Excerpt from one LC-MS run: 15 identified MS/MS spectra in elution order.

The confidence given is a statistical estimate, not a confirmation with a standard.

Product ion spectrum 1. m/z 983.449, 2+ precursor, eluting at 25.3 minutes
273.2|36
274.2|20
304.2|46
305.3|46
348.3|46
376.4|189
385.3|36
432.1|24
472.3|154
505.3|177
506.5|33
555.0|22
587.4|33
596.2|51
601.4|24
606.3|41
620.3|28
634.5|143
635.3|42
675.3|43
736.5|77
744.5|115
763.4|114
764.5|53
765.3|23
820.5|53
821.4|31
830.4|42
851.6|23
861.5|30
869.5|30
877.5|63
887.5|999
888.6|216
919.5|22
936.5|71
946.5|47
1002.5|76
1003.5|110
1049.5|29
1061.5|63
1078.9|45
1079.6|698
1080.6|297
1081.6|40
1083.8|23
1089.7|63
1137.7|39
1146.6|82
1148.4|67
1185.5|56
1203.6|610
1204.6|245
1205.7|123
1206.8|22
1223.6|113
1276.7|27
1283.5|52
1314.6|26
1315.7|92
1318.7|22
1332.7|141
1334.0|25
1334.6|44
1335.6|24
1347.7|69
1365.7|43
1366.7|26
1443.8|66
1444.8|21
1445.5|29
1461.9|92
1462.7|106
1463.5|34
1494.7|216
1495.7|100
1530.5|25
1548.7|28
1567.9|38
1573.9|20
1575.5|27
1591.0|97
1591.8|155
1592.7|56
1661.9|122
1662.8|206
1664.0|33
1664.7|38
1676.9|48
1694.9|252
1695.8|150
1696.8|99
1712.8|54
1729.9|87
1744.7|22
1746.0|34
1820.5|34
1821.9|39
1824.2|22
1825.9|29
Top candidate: [iTRAQ8plex]-AEEEGGSDGSAAEAEPR (0.99)
Formula: C71[13C]7H124N23[15N]O35; Order taken from the database: A14-E15, P16-R17
Fragment ions:
a1	348.3
b1	376.4
y4	472.3
b2	505.3
b2 M+1	506.5
y5	601.4
b3	634.5
b3 M+1	635.3
b4	763.4
b4 M+1	764.5
b5	820.5
b5 M+1	821.4
y8	830.4
y9-18	869.5
b6	877.5
y9	887.5
y9 M+1	888.6
a7	936.5
b7-18	946.5
y10	1002.5
b8-18	1061.5
b8	1079.6
b8 M+1	1080.6
y11	1089.7
y12	1146.6
y13-18	1185.5
y13	1203.6
y13 M+1	1204.6
b10	1223.6
b11-18	1276.7
y14-18	1314.6
y14-17	1315.7
y14	1332.7
b12-18	1347.7
b12	1365.7
b12 M+1	1366.7
y15	1461.9
b13	1494.7
b13 M+1	1495.7
b15-18	1676.9
b15	1694.9
b15 M+1	1695.8

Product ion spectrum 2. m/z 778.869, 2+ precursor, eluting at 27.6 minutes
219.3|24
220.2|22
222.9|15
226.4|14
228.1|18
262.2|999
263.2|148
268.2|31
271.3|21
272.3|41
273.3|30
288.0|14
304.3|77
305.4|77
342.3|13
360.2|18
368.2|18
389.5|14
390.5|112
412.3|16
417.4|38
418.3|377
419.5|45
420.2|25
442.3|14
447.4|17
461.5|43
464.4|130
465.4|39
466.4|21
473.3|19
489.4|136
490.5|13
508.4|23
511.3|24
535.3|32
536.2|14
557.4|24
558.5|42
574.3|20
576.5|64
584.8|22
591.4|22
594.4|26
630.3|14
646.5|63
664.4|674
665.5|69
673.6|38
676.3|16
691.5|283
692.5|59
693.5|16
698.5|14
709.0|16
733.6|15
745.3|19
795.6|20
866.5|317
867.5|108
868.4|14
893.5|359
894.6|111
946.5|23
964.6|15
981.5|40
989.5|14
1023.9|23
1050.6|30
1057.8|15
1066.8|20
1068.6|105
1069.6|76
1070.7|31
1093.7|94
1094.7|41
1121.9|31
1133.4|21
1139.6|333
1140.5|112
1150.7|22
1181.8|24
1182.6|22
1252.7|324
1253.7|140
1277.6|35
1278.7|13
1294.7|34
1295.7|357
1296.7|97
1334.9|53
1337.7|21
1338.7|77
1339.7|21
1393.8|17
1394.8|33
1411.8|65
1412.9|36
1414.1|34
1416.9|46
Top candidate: [iTRAQ8plex]-LASDSDAESDSR (0.99)
Formula: C54[13C]7H101N18[15N]O28; Order taken from the database: S5-D6, A7-E8, S9-D10, S11-R12
Fragment ions:
y2	262.2
a1 or y7(2+)	390.5
b1	418.3
b1 M+1	419.5
a2	461.5
y4	464.4
y4 M+1	465.4
b2	489.4
b2 M+1	490.5
b3-18	558.5
b3	576.5
y6-18	646.5
y6	664.4
y6 M+1	665.5
b4-18	673.6
b4	691.5
b4 M+1	692.5
y8	866.5
y8 M+1	867.5
b6	893.5
b6 M+1	894.6
b7-18	946.5
y9	981.5
y10	1068.6
y10 M+1	1069.6
b8	1093.7
b8 M+1	1094.7
y11	1139.6
y11 M+1	1140.5
b10-18	1277.6
b10-18 M+1	1278.7
b10	1295.7
b10 M+1	1296.7

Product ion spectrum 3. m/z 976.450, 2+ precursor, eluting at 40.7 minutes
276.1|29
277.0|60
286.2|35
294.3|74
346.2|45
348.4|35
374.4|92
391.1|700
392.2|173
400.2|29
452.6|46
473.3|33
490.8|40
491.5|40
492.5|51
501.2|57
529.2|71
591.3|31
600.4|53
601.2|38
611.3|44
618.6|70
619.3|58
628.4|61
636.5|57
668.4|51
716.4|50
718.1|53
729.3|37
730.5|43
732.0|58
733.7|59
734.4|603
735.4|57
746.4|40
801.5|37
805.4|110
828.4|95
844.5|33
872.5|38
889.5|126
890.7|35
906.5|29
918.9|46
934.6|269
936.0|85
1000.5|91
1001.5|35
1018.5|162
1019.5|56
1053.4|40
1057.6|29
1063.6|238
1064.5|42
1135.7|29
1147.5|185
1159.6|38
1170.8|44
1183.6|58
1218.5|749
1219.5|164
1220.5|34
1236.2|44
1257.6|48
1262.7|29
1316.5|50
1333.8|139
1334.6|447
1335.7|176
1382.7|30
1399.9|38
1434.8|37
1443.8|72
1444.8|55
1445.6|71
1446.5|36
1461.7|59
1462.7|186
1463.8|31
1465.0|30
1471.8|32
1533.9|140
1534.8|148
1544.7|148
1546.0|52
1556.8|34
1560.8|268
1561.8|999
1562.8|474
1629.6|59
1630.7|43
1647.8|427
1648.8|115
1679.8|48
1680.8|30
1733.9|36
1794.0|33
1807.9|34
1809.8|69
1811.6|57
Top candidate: [iTRAQ8plex]-SVQDAEERDQVPC[Carbamidomethyl]D (0.99)
Formula: C71[13C]7H126N23[15N]O32S; Order taken from the database: R8-D9, P12-D14
Fragment ions:
y2-18	276.1
y3	391.1
b1	392.2
b2-18	473.3
a3	591.3
b3	619.3
b4-18	716.4
b4	734.4
b4 M+1	735.4
b5	805.4
y7	889.5
a6	906.5
b6	934.6
y8	1018.5
y8 M+1	1019.5
b7	1063.6
b7 M+1	1064.5
y9	1147.5
y10	1218.5
y10 M+1	1219.5
b9	1334.6
b9 M+1	1335.7
y12	1461.7
b10	1462.7
b10 M+1	1463.8
b11-17	1544.7
y13	1560.8
b11	1561.8
b11 M+1	1562.8

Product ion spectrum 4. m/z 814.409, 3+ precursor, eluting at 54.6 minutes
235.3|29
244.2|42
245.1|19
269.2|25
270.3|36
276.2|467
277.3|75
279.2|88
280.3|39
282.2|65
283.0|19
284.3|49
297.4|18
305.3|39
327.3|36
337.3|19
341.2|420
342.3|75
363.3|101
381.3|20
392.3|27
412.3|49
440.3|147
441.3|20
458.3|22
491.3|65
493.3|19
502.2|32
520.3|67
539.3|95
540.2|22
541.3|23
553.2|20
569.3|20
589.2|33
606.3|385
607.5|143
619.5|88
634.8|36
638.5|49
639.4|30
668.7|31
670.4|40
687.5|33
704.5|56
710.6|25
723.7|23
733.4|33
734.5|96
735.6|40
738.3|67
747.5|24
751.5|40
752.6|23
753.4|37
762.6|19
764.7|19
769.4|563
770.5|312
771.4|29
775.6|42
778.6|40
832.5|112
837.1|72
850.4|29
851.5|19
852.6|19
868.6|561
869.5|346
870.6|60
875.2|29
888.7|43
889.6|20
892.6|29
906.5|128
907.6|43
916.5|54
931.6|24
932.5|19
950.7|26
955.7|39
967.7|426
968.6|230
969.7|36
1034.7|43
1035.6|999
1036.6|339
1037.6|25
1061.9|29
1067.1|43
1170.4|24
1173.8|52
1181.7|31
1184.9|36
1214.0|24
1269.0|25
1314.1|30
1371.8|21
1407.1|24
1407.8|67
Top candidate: [iTRAQ8plex]-SQVDATEPQDVVVYDQSTR (0.99)
Formula: C96[13C]7H165N28[15N]O39; Order taken from the database: A5-T6, P8-Q9, D10-V12, T18-R19
Fragment ions:
y2	276.2
y3	363.3
b1	392.3
y4	491.3
b2	520.3
y5	606.3
y5 M+1	607.5
b3	619.5
b4	734.5
b4 M+1	735.6
y6	769.4
y6 M+1	770.5
b13(2+)	837.1
y7	868.6
y7 M+1	869.5
b6	906.5
b6 M+1	907.6
b7	1035.6
b7 M+1	1036.6
y10	1181.7

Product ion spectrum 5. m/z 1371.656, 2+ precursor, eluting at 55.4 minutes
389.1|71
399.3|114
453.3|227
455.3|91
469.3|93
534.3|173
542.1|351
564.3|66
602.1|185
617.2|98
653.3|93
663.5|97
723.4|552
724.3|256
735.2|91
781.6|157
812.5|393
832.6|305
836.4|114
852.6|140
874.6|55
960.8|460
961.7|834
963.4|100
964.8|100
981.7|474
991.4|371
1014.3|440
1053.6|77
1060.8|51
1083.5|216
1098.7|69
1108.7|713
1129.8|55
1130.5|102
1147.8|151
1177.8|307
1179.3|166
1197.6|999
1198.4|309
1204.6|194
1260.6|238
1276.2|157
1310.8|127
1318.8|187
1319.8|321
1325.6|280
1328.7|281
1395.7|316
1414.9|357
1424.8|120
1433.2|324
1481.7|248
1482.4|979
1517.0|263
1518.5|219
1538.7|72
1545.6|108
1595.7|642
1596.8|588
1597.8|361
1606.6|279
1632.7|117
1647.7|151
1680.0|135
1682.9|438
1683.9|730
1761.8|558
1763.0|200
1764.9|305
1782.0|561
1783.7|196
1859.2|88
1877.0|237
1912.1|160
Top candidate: [Acetyl]-VEK[iTRAQ8plex]EEVSGGGGGISEEEAAQYDR (0.99)
Formula: C107[13C]7H180N31[15N]O46; Order taken from the database: V1-E4, S14-E15, A18-Q20, Y21-R23
Fragment ions:
y3	453.3
y4-17	564.3
y6	723.4
y6 M+1	724.3
b4	832.6
y7	852.6
b5	961.7
y8	981.7
b6	1060.8
b7-18	1129.8
b7	1147.8
y10	1197.6
y10 M+1	1198.4
y11	1310.8
b10	1318.8
b12-18	1414.9
y13	1424.8
y14	1481.7
y15	1538.7
y16	1595.7
y16 M+1	1596.8
y17	1682.9
y18	1782.0

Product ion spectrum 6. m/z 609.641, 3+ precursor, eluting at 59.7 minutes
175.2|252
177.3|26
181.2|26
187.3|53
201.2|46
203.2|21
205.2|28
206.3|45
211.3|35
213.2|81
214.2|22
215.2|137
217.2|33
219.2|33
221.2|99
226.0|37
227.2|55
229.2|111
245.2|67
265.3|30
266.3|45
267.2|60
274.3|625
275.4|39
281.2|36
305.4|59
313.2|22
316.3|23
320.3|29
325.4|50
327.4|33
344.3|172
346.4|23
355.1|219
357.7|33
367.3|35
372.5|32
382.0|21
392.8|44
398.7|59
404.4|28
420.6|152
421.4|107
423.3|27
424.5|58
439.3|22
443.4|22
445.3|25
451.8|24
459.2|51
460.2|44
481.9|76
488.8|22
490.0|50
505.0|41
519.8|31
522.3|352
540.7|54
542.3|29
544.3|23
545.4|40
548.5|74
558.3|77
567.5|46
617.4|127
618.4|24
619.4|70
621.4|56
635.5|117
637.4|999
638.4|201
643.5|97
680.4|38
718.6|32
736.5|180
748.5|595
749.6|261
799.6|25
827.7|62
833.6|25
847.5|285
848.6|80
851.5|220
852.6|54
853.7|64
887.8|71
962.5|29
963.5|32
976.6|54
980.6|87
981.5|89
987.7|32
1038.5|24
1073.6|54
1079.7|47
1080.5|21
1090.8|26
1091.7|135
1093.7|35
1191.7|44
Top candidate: [iTRAQ8plex]-DQSLVEDVDTM[Oxidation]VR (0.99)
Formula: C68[13C]7H127N20[15N]O29S; Order taken from the database: D1-Q2
Fragment ions:
y1	175.2
y2	274.3
y3	421.4
y4	522.3
b2	548.5
b3-18	617.4
y5-18	619.4
b3	635.5
y5	637.4
y5 M+1	638.4
y6	736.5
b4	748.5
b4 M+1	749.6
b5	847.5
b5 M+1	848.6
y7	851.5
y7 M+1	852.6
b6	976.6
y8	980.6
y9	1079.7
y9 M+1	1080.5
b7	1091.7

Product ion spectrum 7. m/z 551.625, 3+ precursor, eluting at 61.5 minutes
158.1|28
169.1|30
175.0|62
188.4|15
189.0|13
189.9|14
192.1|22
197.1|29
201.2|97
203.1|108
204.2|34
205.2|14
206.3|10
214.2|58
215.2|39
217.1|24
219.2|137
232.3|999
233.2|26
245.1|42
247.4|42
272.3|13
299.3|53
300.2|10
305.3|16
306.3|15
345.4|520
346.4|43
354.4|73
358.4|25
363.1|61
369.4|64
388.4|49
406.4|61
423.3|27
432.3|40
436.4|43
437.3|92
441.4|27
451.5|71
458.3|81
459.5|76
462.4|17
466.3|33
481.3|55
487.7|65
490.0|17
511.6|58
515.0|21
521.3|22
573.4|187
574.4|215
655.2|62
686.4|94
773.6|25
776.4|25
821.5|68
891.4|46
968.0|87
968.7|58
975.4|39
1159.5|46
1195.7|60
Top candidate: [iTRAQ8plex]-TDTDTELDLIGR (0.99)
Formula: C62[13C]7H117N18[15N]O27; Order taken from the database: T3-E6, G11-R12
Fragment ions:
y2-18	214.2
y2	232.3
y3	345.4
b1	406.4
y4-17	441.4
y4	458.3
b2	521.3
y5	573.4
y6	686.4
b8	1195.7

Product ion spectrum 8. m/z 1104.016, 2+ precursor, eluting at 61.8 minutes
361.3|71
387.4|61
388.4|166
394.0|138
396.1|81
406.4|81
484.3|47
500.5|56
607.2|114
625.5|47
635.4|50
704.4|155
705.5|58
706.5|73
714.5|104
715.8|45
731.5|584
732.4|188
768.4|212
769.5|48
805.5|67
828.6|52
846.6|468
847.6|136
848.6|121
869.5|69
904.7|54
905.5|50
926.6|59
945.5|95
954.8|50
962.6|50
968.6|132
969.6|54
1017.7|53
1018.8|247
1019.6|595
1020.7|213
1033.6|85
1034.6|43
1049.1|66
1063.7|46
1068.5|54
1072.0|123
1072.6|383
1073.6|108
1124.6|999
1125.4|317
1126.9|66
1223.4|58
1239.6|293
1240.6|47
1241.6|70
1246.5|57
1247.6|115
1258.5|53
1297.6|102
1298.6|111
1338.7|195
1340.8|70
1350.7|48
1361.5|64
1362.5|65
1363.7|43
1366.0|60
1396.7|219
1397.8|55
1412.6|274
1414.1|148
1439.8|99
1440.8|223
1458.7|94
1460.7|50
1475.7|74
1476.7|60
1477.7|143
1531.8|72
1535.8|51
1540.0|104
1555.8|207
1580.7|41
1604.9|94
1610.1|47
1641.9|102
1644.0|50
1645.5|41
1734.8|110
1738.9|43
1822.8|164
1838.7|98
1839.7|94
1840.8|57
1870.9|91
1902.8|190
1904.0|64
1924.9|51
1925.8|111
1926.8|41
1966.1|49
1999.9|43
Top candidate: [iTRAQ8plex]-M[Oxidation]NSDTVDYDDAC[Carbamidomethyl]LIVR (0.99)
Formula: C84[13C]7H147N24[15N]O34S2; Order taken from the database: M1-N2, S3-D4, A11-C12, I14-R16
Fragment ions:
y3	387.4
y4	500.5
a3	625.5
b3-18	635.4
y6-17	714.5
y6	731.5
y6 M+1	732.4
b4	768.4
b4 M+1	769.5
y7	846.6
y7 M+1	847.6
b5	869.5
b6	968.6
b6 M+1	969.6
y9	1124.6
y10	1239.6
y10 M+1	1240.6
b8	1246.5
y11	1338.7
y12	1439.8
b10-18	1458.7
y14	1641.9
y15-17	1738.9

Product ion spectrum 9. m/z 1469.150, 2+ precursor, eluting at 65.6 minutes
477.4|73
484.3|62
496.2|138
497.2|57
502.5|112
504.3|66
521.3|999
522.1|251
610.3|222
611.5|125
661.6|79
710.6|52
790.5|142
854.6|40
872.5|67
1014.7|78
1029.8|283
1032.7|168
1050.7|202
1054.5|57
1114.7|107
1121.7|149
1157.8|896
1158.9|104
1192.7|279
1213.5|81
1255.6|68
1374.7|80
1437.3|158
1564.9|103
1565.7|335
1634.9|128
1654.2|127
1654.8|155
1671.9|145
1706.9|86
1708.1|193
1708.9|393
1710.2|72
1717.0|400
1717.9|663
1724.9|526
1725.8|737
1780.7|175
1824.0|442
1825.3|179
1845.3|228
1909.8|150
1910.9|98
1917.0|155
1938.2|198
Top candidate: [iTRAQ8plex]-TDGM[Oxidation]EM[Oxidation]LVC[Carbamidomethyl]YEDEGVYVNTYGR (0.90)
Formula: C117[13C]7H189N30[15N]O45S3; Order taken from the database: T1-D2, G3-L7, Y10-D12, G14-V15, Y16-V17, T19-R22
Fragment ions:
y4	496.2
y4 M+1	497.2
b2-17	504.3
b2	521.3
b2 M+1	522.1
y5	610.3
y7	872.5
b7	1114.7
y10	1157.8
y10 M+1	1158.9
b8	1213.5
y11-17	1255.6
y13	1564.9
y14-18	1706.9
y14	1724.9
b12	1780.7
y15	1824.0
b13	1909.8
b13 M+1	1910.9

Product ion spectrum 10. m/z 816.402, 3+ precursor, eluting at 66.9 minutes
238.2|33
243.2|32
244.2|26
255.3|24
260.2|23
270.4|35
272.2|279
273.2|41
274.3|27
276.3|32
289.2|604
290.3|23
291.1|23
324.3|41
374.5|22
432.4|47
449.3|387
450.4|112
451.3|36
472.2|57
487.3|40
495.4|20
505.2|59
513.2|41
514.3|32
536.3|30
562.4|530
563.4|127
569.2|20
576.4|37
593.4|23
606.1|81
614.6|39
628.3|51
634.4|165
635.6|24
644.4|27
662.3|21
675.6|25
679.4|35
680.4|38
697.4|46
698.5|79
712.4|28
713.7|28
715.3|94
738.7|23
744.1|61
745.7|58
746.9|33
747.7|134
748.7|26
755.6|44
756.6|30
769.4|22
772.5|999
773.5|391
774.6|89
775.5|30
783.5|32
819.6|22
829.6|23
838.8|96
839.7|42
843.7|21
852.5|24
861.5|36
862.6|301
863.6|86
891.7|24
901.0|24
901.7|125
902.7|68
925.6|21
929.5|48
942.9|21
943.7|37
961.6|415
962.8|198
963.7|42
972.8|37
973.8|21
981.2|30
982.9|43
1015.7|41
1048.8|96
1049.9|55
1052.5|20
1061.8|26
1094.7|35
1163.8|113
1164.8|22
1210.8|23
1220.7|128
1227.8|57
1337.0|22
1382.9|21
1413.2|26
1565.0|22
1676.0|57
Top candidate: [iTRAQ8plex]-SIELDVSDGPDNEPILC[Carbamidomethyl]NR (0.99)
Formula: C95[13C]7H167N28[15N]O38S; Order taken from the database: S1-E3, P10-D11, N18-R19
Fragment ions:
y2-17	272.2
y2	289.2
y3	449.3
y3 M+1	450.4
y4	562.4
y4 M+1	563.4
y10(2+)	614.6
b3	634.4
y5	675.6
y13(2+)	744.1
b4	747.7
b4 M+1	748.7
y6	772.5
y6 M+1	773.5
b13(2+)	838.8
b5	862.6
b5 M+1	863.6
y7	901.7
y7 M+1	902.7
b6	961.6
y8	1015.7
b7	1048.8
b7 M+1	1049.9
b8	1163.8
b8 M+1	1164.8
b9	1220.7
y10	1227.8
b13	1676.0

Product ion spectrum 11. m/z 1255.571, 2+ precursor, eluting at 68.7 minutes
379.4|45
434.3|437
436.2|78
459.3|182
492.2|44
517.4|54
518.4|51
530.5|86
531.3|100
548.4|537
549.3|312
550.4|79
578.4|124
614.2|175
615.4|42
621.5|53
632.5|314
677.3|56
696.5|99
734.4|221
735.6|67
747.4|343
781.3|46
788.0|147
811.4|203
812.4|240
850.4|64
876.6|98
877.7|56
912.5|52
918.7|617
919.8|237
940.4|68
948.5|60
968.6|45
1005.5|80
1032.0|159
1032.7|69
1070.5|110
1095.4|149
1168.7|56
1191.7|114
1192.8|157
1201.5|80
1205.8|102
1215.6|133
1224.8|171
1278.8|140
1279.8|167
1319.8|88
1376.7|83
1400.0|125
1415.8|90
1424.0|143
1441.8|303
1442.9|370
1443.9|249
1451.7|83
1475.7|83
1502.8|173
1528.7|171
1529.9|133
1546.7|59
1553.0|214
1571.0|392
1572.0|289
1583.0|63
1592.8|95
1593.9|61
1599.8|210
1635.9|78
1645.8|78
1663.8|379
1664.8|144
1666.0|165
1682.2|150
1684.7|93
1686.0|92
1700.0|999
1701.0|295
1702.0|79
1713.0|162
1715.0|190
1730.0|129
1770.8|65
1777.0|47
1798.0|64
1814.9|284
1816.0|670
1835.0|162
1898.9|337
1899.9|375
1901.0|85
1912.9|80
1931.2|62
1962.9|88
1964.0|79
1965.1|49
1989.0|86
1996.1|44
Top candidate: [iTRAQ8plex]-EM[Oxidation]DDEEYSC[Carbamidomethyl]IALGEPLYR (0.99)
Formula: C100[13C]7H164N25[15N]O39S2; Order taken from the database: M2-D3, C9-I10, P15-R18
Fragment ions:
b1	434.3
y4-18	530.5
y4-17	531.3
y4	548.4
y5	677.3
b3	696.5
y6	734.4
y6 M+1	735.6
b4	811.4
y14(2+)	850.4
a5	912.5
y8	918.7
y8 M+1	919.8
b5	940.4
y10	1191.7
b7-17	1215.6
y11	1278.8
y12	1441.8
y13	1571.0
y13 M+1	1572.0
b10	1592.8
b10 M+1	1593.9
b11-18	1645.8
b11	1663.8
b11 M+1	1664.8
y14	1700.0
y14 M+1	1701.0
b12	1777.0
y15-17	1798.0
y15	1814.9
y16-17	1912.9
b14	1962.9
b14 M+1	1964.0

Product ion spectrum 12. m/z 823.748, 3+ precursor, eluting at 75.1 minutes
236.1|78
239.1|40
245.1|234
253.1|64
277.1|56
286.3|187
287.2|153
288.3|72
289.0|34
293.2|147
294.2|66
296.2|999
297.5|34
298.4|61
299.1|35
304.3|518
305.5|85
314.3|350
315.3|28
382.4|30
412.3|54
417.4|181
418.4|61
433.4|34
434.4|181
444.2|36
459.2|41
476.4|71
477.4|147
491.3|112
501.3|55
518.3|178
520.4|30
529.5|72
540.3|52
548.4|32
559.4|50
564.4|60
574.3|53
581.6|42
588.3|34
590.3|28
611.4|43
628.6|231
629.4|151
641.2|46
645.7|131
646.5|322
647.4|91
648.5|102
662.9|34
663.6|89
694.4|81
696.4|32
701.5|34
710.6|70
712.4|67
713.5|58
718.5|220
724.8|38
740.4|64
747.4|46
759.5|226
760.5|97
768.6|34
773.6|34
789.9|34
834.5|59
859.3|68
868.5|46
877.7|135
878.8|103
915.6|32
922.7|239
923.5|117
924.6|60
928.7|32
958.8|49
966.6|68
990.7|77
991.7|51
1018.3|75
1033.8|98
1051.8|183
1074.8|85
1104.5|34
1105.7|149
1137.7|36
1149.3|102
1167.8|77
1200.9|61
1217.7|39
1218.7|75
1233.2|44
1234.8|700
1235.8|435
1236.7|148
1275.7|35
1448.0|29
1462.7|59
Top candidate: [iTRAQ8plex]-ELDSQLDEPSEYIQTLER (0.99)
Formula: C99[13C]7H169N26[15N]O40; Order taken from the database: L2-Q5, P9-S10, E17-R18
Fragment ions:
y2-18	286.3
y2	304.3
y3	417.4
y3 M+1	418.4
b1	434.4
y4	518.3
b2-18	529.5
y5-18	628.6
y5	646.5
y5 M+1	647.4
y12(2+)	740.4
y6	759.5
y6 M+1	760.5
b5	877.7
y7	922.7
b6	990.7
b6 M+1	991.7
y8-18	1033.8
y8	1051.8
b16-18(2+)	1074.8
b7	1105.7
y10-17	1218.7
b8	1234.8

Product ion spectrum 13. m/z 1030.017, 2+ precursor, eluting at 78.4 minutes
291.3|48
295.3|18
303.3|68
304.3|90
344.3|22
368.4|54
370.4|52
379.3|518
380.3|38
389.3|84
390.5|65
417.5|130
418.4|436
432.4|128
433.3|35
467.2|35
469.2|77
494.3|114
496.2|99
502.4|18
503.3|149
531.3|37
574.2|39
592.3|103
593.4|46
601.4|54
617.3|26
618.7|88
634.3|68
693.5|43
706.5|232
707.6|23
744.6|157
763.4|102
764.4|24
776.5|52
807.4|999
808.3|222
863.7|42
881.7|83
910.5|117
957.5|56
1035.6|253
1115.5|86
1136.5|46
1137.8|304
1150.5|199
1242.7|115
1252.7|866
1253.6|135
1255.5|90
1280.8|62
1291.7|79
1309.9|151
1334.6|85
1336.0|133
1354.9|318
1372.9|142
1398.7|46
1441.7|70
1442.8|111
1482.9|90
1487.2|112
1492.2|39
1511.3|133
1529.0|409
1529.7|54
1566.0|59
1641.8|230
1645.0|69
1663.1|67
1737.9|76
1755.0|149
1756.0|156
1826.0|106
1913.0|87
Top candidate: [iTRAQ8plex]-LLSSGFDIDTPDDFGR (0.99)
Formula: C84[13C]7H139N22[15N]O31; Order taken from the database: G5-F6, P11-D12, F14-R16
Fragment ions:
y3	379.3
y3 M+1	380.3
b1	418.4
y4	494.3
y5-17	592.3
y5-17 M+1	593.4
y6	706.5
y6 M+1	707.6
b5-18	744.6
y7	807.4
y7 M+1	808.3
a6	881.7
y9	1035.6
b8	1137.8
y10	1150.5
b9	1252.7
b9 M+1	1253.6
y11-17	1280.8
y12	1354.9
y13	1441.7
y14	1529.0
b12	1566.0
y15	1641.8
b13-18	1663.1

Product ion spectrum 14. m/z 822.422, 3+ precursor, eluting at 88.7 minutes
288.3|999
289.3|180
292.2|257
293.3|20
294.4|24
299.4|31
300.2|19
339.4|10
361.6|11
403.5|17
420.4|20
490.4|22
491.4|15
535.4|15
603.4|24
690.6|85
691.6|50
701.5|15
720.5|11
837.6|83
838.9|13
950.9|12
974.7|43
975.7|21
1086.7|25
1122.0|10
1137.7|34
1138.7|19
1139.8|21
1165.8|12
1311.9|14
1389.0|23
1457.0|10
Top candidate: [iTRAQ8plex]-DDPSLAAYYQSLFSLSDLR (0.99)
Formula: C104[13C]7H169N26[15N]O36; Order taken from the database: P3-A7, Q10-L12, S16-D17, L18-R19
Fragment ions:
y2	288.3
b1	420.4
y4	490.4
b2	535.4
y5	603.4
y6	690.6
y6 M+1	691.6
y7	837.6
b7	974.7
b7 M+1	975.7
b8	1137.7
b8 M+1	1138.7
y10	1165.8

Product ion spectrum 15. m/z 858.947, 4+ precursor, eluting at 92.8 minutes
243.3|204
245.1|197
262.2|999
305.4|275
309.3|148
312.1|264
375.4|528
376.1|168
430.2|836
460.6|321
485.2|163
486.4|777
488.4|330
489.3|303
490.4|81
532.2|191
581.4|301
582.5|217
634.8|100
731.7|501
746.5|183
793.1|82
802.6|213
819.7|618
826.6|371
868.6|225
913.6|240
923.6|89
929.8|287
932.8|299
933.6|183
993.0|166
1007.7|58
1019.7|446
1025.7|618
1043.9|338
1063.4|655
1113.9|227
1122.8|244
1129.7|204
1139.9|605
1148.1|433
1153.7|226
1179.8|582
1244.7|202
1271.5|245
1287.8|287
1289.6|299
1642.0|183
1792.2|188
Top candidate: [iTRAQ8plex]-SLQADISQAAQM[Oxidation]INSDPNDALQALEILSR (0.90)
Formula: C137[13C]7H242N41[15N]O52S; Order taken from the database: S1-D5, Q8-A10, Q11-N14, S15-D19, A20-L21, Q22-L24, S28-R29
Fragment ions:
y4(2+) or y2-17	245.1
y2	262.2
y5(2+)	309.3
y3	375.4
y4	488.4
b5-17	802.6
b5	819.7
y8	929.8
b6	932.8
b6 M+1	933.6
b7	1019.7
y9-17	1025.7
y10	1113.9
b8-18	1129.7
b10	1289.6
y15	1642.0
b14	1792.2

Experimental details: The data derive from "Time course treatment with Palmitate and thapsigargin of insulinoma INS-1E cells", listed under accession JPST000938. Origin (species): Rattus rattus. Experimental condition: material: INS-1E insulinoma cells; strain: INS-1E. Digestion enzyme: trypsin. Instrument used: LTQ Orbitrap Velos. Fragmentation used: CID. The fragment scans are low resolution (about ±0.5 m/z).